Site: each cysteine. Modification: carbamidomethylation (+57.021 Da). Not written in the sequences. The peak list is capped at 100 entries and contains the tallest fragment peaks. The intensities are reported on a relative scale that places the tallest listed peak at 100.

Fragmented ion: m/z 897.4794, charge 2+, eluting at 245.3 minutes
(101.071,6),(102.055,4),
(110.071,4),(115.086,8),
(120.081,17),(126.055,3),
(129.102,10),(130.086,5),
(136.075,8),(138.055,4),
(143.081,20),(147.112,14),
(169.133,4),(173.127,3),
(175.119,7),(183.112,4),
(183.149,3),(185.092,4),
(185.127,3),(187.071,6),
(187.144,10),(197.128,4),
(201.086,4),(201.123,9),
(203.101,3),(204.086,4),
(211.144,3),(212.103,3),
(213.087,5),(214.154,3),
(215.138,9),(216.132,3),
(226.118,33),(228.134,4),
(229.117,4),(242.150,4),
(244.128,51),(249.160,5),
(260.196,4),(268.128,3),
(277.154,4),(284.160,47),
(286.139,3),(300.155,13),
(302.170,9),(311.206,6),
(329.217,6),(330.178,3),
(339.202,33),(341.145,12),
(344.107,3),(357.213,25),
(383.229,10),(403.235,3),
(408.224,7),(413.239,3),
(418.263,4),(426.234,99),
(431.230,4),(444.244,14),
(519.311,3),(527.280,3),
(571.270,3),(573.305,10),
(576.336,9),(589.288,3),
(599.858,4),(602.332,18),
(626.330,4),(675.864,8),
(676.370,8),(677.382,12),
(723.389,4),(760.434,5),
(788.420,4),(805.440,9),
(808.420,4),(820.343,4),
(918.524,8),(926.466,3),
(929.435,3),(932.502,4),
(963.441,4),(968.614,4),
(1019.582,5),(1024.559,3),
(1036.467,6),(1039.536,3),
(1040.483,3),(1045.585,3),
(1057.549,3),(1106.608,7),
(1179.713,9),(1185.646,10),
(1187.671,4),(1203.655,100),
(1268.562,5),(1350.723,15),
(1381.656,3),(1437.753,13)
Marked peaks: y1 147.112, y2 260.196, y4 418.263, y5 519.311, y6 576.336, y7 677.382, y8 805.440, y9 918.524, y11 1106.608, y12 1203.655, y12^2 602.332, y13 1350.723, y13^2 675.864, y14 1437.753, b1 143.081, b2 244.128, b3 357.213, b4 444.244, y1-H2O 129.102, y1-NH3 130.086, y8-NH3 788.420, y12-H2O 1185.646, b2-H2O 226.118, b3-H2O 339.202, b4-H2O 426.234, b5-H2O 573.305, a1 115.086, a2 216.132, a3 329.217, internal LS-CO 173.127, internal LS-H2O 183.112, internal PS 185.092, internal TL-CO 187.144, internal TL-H2O 197.128, internal LS 201.123, internal LQ-CO 214.154, internal TL 215.138, internal LQ 242.150, internal PST-H2O 268.128, internal TLS-H2O 284.160, internal PST 286.139, internal TLS 302.170, internal PSTLQ 527.280, imm(Q) 101.071, imm(F) 120.081, y13^2+i 676.370
Putative peptide: (carb)-VTLSFPSTLQTGTGTLK
Estimated confidence: secure, 99%
Theoretical neutral mass: 1792.9571 Da; Mass error: -7.1 ppm; Intensity explained: 74%; Backbone bonds with an ion: 14 of 16; Residues the ladder does not order: S7-T8, G14-T15

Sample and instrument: Sample source (organism): Homo sapiens. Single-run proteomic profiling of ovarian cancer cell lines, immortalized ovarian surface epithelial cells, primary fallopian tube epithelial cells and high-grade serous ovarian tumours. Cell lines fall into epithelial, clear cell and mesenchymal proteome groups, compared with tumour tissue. Recorded for this sample: material: cell line; strain: PEO4. The digest was prepared with trypsin. The data were collected using HCD fragmentation.